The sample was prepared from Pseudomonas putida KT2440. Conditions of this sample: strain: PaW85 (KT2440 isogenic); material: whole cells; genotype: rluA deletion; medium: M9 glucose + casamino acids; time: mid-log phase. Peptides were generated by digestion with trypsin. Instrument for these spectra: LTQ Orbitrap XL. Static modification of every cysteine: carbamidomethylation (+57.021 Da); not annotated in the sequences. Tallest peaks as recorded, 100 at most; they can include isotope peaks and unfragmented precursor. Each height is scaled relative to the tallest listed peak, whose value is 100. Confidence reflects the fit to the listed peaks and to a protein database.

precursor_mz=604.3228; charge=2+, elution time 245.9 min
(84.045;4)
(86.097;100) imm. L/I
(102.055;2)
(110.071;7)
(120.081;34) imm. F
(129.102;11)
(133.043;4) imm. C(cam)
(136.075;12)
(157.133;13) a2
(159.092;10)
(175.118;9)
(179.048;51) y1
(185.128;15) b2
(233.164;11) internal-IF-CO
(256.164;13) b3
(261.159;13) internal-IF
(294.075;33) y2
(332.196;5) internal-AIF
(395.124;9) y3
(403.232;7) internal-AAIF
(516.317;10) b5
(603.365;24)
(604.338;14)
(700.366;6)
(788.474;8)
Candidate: LAAIFLALTDC
ID confidence: 99%
Alternatives: -
Formula: C55H90N12O16S
Monoisotopic mass: 1206.6318 Da
Bond coverage: 6 of 10
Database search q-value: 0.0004
Precursor neutral mass: 1206.631 Da
Order not shown by the fragments: L1-A2, I4-F5, L6-L8